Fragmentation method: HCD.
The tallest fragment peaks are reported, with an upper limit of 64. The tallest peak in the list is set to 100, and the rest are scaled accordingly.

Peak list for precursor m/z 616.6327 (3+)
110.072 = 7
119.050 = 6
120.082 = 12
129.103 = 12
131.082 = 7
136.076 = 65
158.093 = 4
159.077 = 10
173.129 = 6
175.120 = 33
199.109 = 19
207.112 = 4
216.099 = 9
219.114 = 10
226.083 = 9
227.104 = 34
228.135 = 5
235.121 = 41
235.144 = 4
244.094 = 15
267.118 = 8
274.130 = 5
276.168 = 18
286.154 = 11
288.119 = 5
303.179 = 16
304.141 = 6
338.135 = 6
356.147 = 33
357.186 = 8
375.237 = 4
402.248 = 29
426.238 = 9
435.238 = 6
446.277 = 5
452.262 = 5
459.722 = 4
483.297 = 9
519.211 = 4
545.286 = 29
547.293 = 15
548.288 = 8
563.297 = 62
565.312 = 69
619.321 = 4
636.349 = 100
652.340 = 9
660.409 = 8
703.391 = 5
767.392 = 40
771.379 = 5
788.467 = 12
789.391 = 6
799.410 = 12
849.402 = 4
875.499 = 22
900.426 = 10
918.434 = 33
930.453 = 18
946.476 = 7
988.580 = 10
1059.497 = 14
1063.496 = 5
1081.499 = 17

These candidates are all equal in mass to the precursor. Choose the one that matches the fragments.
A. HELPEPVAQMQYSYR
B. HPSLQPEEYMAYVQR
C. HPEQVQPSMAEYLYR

Answer: B

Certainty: 0.99
Matched peaks:
m/z 636.349: y5
m/z 565.312: y4
m/z 136.076: Y immonium
m/z 563.297: b5
m/z 235.121: b2
m/z 767.392: y6
m/z 227.104: internal PE
m/z 175.120: y1
m/z 918.434: b8
m/z 356.147: internal PEE
m/z 402.248: y3
m/z 545.286: b5-H2O
m/z 199.109: internal PE-CO
m/z 930.453: y7
m/z 1081.499: b9
m/z 303.179: y2
m/z 1059.497: y8
m/z 286.154: y2-NH3
m/z 900.426: b8-H2O
m/z 426.238: internal PSLQ
m/z 548.288: y4-NH3
m/z 110.072: H immonium
m/z 435.238: b4
m/z 304.141: b3-H2O
m/z 338.135: internal PEE-H2O
m/z 789.391: b7
m/z 1063.496: b9-H2O
m/z 771.379: b7-H2O
m/z 228.135: internal VQ
m/z 619.321: y5-NH3
m/z 459.722: b8²⁺
m/z 158.093: y1-NH3
m/z 519.211: internal PEEY